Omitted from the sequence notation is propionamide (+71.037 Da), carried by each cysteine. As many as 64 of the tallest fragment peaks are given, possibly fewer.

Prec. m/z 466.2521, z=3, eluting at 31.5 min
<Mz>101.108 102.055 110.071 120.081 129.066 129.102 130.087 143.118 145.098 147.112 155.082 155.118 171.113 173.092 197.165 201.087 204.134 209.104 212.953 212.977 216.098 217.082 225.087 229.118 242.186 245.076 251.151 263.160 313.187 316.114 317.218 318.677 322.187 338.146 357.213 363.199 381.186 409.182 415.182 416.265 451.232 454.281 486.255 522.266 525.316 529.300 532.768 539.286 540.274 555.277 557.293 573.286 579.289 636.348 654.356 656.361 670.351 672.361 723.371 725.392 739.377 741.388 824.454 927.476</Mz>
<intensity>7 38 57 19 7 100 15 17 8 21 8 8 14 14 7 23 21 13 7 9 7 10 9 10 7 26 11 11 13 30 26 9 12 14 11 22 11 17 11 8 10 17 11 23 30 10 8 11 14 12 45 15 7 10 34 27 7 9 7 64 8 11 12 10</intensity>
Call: no confident match

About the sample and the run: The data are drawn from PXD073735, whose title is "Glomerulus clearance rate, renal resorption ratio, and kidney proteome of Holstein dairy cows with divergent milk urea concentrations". The origin of the sample is Bos taurus. Conditions of this sample: strain: German Holstein; material: kidney cortex and medulla; medium: total mixed ration, 15% crude protein. Enzymatic digestion was performed using trypsin. Which instrument? Q Exactive HF.